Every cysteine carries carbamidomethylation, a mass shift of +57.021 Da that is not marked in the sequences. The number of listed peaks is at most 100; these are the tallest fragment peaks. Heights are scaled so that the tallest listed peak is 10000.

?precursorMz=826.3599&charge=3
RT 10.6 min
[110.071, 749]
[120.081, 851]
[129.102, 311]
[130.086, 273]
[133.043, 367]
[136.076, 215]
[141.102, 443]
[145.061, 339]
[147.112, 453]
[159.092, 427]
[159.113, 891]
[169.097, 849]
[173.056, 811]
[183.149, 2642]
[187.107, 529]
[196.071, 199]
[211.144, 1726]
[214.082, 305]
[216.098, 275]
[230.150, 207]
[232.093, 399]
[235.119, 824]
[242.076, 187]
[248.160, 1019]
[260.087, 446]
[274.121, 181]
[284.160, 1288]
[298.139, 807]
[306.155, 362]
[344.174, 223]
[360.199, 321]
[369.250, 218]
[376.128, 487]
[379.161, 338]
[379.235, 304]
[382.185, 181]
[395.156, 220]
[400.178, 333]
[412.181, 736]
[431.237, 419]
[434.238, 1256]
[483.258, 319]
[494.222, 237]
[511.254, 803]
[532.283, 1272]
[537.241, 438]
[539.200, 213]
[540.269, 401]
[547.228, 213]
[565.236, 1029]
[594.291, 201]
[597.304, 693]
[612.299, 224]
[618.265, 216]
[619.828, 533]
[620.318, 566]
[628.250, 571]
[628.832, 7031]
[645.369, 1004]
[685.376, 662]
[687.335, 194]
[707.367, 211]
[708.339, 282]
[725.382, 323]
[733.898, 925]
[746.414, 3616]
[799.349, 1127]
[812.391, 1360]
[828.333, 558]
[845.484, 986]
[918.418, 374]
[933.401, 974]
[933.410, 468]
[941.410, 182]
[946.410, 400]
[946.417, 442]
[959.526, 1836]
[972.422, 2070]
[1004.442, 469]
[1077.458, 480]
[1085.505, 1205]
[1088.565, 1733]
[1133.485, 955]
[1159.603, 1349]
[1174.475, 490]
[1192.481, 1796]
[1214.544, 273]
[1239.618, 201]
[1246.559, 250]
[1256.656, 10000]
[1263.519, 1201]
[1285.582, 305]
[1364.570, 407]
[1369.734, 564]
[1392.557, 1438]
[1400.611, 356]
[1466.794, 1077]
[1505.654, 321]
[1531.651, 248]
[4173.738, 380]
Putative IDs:
  DGSPAHPHFMDAELCSQYWTK (very high, 99%)
Formula: C109H153N29O34S2 | Precursor error: +0.1 ppm | Bonds covered: 15 of 20 | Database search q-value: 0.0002
What each peak is: 147.112 is y1; 248.160 is y2; 434.238 is y3; 597.304 is y4; 812.391 is y6; 972.422 is y7; 1085.505 is y8; 1214.544 is y9; 1285.582 is y10; 1400.611 is y11; 1531.651 is y12; 173.056 is b2; 260.087 is b3; 565.236 is b6; 799.349 is b8; 400.178 is b8(2+); 946.417 is b9; 1077.458 is b10; 1192.481 is b11; 1263.519 is b12; 1392.557 is b13; 1505.654 is b14; 129.102 is y1-H2O; 130.086 is y1-NH3; 230.150 is y2-H2O; 708.339 is y5-NH3; 242.076 is b3-H2O; 547.228 is b6-H2O; 1174.475 is b11-H2O; 145.061 is a2; 232.093 is a3; 537.241 is a6; 918.418 is a9; 1364.570 is a13; 306.155 is int PAH; 376.128 is int CSQ; 379.161 is int SQY; 382.185 is int PHF; 540.269 is int PAHPH; 628.250 is int PHFMD; 687.335 is int PAHPHF; 110.071 is imm. H; 120.081 is imm. F; 133.043 is imm. C(cam); 136.076 is imm. Y; 159.092 is imm. W

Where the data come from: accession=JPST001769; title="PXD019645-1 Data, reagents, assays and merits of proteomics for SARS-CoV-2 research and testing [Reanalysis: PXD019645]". The peptides come from proteins digested with trypsin. Spectra were acquired on Orbitrap Fusion Lumos.